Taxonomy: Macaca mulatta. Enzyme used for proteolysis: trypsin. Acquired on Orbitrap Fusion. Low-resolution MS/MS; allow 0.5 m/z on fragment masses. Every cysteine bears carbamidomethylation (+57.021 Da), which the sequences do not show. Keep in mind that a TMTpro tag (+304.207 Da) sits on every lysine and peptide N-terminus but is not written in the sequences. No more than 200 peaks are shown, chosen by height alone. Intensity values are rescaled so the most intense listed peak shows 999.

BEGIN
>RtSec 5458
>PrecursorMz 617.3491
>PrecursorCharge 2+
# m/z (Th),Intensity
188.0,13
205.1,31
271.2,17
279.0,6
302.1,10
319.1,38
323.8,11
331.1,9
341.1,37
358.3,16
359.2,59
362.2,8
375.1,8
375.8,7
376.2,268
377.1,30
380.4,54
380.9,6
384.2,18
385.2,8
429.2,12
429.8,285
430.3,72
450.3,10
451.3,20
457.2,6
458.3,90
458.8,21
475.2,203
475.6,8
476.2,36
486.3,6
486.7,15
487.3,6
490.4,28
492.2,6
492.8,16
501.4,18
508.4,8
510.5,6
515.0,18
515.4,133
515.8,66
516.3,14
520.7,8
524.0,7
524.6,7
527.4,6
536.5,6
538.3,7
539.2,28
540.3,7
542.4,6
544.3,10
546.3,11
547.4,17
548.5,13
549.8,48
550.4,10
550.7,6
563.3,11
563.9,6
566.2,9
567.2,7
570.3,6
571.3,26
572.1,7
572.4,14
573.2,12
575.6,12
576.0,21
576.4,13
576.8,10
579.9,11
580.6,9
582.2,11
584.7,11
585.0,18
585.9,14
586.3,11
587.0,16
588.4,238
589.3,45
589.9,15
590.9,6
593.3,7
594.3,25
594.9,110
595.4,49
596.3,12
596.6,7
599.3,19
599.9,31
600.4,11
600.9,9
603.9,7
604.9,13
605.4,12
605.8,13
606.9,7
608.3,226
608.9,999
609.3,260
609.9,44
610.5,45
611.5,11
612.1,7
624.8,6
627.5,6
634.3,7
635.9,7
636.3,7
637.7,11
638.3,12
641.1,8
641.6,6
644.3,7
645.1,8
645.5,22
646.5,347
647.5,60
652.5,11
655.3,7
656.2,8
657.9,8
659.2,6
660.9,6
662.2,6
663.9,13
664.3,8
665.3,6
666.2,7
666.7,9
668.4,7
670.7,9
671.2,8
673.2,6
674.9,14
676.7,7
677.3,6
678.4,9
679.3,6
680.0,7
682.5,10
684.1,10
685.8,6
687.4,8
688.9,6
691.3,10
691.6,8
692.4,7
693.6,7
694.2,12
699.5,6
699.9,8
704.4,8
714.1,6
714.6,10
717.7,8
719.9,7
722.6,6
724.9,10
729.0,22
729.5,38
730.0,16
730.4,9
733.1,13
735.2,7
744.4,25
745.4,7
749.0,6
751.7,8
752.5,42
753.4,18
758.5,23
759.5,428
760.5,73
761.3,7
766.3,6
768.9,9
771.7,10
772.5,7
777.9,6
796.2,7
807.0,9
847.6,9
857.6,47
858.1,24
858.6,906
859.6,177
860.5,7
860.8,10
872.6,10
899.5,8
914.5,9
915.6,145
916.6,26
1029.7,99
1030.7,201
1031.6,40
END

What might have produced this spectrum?
GQGVLVGNW
Reliability: almost certain, 99%

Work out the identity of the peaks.
205.1: y1 | 319.1: y2 | 359.2: y3-NH3 | 376.2: y3 | 377.1: y3 M+1 | 458.3: y4-NH3 | 475.2: y4 | 490.4: b2 | 571.3: y5-NH3 | 572.1: y5-NH3 M+1 | 588.4: y5 | 589.3: y5 M+1 | 608.3: precursor-H2O 2+ | 646.5: b4 | 647.5: b4 M+1 | 744.4: y7 | 745.4: y7 M+1 | 759.5: b5 | 760.5: b5 M+1 | 858.6: b6 | 859.6: b6 M+1 | 915.6: b7 | 916.6: b7 M+1 | 1029.7: b8

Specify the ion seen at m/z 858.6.
m/z 858.6 is identified as b6, representing the first 6 residues (GQGVLV), charge 1+.